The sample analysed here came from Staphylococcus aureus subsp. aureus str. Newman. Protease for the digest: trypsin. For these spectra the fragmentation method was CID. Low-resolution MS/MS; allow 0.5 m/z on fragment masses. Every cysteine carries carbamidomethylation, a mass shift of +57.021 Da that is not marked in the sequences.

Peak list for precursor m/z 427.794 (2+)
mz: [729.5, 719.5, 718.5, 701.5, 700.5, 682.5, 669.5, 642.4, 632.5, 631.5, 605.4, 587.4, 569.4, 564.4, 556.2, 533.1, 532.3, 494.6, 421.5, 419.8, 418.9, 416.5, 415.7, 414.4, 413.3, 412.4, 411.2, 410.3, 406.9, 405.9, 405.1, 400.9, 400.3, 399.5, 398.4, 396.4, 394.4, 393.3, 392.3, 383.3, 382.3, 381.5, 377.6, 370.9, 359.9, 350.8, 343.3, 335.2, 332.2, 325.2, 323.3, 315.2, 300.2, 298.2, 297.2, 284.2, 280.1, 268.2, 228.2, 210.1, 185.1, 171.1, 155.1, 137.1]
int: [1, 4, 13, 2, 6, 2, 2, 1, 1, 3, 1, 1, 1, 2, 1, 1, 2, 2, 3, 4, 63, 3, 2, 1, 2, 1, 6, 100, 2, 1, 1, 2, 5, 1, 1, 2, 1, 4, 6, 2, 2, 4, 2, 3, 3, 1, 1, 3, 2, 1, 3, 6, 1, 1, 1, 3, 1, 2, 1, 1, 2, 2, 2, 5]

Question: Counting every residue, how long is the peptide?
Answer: Residues: 7.

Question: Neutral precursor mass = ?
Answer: 853.573 Da, found by subtracting 1.00728 from the m/z and multiplying the difference by 2.

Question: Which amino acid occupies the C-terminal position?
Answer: K, lysine.

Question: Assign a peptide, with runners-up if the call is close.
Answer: K(+8.01)SHILLK(+8.01)
Certainty: very high, 99%
Other contenders: n/a

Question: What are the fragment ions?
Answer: 359.9 = y6^2, 381.5 = y3, 418.9 = parent-H2O^2, 631.5 = y5, 632.5 = y5+i, 718.5 = y6, 719.5 = y6+i

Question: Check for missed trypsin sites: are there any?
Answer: Zero.